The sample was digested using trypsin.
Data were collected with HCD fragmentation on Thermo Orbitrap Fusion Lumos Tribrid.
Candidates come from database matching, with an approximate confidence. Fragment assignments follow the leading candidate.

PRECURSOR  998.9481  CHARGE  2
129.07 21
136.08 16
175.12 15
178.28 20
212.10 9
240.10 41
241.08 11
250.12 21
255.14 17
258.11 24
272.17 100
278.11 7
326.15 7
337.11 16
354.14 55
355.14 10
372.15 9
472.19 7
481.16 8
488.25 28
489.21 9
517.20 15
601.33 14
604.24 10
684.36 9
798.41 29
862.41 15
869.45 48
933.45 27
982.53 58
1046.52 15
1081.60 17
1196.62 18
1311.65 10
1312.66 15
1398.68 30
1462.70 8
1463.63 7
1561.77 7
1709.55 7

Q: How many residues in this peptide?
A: A total of 17 residues.

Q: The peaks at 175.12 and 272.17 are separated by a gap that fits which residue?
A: The observed gap, 97.05, agrees with the residue mass of proline (P), 97.05.

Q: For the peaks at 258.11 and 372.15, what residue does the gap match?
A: For a gap of 114.04, the match is asparagine (N), with residue mass 114.04.

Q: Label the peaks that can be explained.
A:
272.17 y2
982.53 y9-CH4SO
354.14 b3-H2O
869.45 y8-CH4SO
240.10 b2-H2O
1398.68 y13-CH4SO
798.41 y7-CH4SO
488.25 y4
933.45 y8
258.11 b2
250.12 int NY-CO
1196.62 y11-CH4SO
1081.60 y10-CH4SO
255.14 y2-NH3
136.08 immonium Y
1046.52 y9
862.41 y7
175.12 y1
1312.66 y12-CH4SO M+1
517.20 b4-H2O
601.33 y5
241.08 b2-NH3
604.24 b5-H2O
1311.65 y12-CH4SO
372.15 b3
684.36 y6-CH4SO
1462.70 y13
481.16 int YSDD
278.11 int NY

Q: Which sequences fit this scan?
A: EQNYSDDVLANM[+15.9949]ISEPR [0.99]

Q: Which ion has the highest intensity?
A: The ion at m/z 272.17 is y2, corresponding to the last 2 residues (PR), charge 1+.

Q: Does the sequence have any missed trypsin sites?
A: Zero.